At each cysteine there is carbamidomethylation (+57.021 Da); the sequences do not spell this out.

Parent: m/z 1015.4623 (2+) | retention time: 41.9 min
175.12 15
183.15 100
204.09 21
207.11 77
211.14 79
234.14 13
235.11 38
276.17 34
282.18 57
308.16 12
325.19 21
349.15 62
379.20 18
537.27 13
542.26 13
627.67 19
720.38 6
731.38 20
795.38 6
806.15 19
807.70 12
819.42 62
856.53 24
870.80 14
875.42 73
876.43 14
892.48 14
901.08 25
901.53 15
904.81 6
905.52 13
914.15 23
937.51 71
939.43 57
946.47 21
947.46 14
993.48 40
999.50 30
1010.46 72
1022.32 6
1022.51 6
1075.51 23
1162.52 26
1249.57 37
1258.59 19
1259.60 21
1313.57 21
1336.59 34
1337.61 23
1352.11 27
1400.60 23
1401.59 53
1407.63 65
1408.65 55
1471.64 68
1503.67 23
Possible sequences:
1) YANPLASSSEAGSSGNGM(ox)VSK (confidence 0.99)
Monoisotopic mass: 2028.9058 Da | Precursor error: +2.1 ppm | Matched intensity: 42% | Bonds covered: 10 of 20 | Order not shown by the fragments: Y1-A2, P4-L5, S8-E10, G12-S13, S14-N16, G17-V19, S20-K21
Fragment annotation:
234.14: y2
537.27: y5
795.38: y8
939.43: y10
1010.46: y11
1313.57: y14
1400.60: y15
1471.64: y16
235.11: b2
349.15: b3
875.42: y10-CH4SO
1075.51: y12-CH4SO
1249.57: y14-CH4SO
1407.63: y16-CH4SO
542.26: b5-NH3
207.11: a2
282.18: internal PLA
325.19: internal NPL

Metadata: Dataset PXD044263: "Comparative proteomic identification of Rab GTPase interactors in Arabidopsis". Derived from Arabidopsis thaliana. Recorded for this sample: strain: Col-0; material: roots; treatment: naphthyl acetic acid; dose: 5 µM; time: 3 days after treatment (17 days growth); medium: 0.3x Murashige and Skoog, 1% sucrose, liquid; extract: anti-GFP co-immunoprecipitation of crosslinked microsomes. Digestion was done with trypsin. The instrument used was Q Exactive.